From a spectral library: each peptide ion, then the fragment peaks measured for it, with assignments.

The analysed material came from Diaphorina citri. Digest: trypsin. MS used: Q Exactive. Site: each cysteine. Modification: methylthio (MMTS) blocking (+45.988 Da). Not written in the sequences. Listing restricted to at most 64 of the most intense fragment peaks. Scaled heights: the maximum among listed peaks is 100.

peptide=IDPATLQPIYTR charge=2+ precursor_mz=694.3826
96.010	9	?
97.002	11	?
102.055	10	?
110.072	16	?
120.081	91	?
129.066	11	?
129.102	19	?
130.086	11	?
136.076	29	Y immonium
141.062	10	?
141.102	25	internal-PA-CO
158.251	12	?
169.097	30	internal-PA
175.119	24	y1
183.113	16	?
187.144	17	internal-TL-CO
201.123	40	a2
215.139	13	internal-TL
229.118	40	b2
251.715	10	?
252.133	23	internal-PAT-H2O
263.139	13	?
267.150	21	?
270.146	27	internal-PAT
284.125	20	internal-DPA
383.228	13	internal-PATL
403.159	16	?
473.283	13	?
571.325	22	y10-H2O++
580.323	22	y10++
588.308	10	?
649.367	100	y5
745.421	15	?
745.927	36	?
760.399	13	y6-NH3
777.426	46	y6
864.384	19	?
890.508	22	y7
947.455	14	?
991.549	42	y8
1011.451	16	?
1062.591	15	y9
1159.633	12	y10
Match confidence: firm